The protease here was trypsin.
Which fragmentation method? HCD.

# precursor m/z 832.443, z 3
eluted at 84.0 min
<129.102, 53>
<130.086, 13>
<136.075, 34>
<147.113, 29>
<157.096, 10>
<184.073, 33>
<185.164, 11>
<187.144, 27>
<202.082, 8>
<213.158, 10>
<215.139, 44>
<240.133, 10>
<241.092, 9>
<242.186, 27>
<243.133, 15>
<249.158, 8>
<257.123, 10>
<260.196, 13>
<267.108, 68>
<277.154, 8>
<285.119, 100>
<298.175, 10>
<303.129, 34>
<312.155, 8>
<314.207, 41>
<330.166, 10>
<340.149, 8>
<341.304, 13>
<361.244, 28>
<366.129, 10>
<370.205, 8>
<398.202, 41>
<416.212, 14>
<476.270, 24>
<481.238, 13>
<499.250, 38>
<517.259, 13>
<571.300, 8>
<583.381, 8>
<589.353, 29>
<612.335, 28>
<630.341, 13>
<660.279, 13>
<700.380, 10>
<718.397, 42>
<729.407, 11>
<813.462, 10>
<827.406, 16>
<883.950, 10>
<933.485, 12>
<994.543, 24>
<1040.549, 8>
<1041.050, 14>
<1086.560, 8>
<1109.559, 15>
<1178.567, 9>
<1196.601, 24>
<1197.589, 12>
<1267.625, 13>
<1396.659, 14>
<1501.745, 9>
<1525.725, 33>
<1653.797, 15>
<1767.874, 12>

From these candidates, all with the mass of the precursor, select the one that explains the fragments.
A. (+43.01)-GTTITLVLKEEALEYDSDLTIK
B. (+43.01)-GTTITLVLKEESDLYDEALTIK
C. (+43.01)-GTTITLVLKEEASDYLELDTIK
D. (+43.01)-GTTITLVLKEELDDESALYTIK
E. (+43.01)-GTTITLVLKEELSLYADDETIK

Candidate C, (+43.01)-GTTITLVLKEEASDYLELDTIK. b and y ion matches: 19 for A, 17 for B, 24 for C, 17 for D and 17 for E.

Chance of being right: 99%
Fragment ions: y1-H2O 129.10; y1-NH3 130.09; imm Y 136.08; y1 147.11; b2-H2O 184.07; internal-LV-CO 185.16; internal-TI-CO 187.14; b2 202.08; internal-LV 213.16; internal-TI 215.14; y2-H2O 242.19; internal-LE 243.13; internal-YL-CO 249.16; y2 260.20; internal-YL 277.15; b3-H2O 285.12; b3 303.13; internal-LDT-H2O 312.16; internal-TLV 314.21; internal-LDT 330.17; y3 361.24; internal-SDY 366.13; b4-H2O 398.20; b4 416.21; y4 476.27; b5-H2O 499.25; b5 517.26; y5 589.35; b6-H2O 612.34; b6 630.34; y6-H2O 700.38; y6 718.40; b7 729.41; y7-H2O 813.46; y14 2+ 827.41; y15 2+ 883.95; y16 2+ 933.49; y8 994.54; y18 2+ 1040.55; y18 2+ iso1 1041.05; y9 1109.56; y10 1196.60; y11 1267.63; y12 1396.66; b14 1501.75; y13 1525.73; y14 1653.80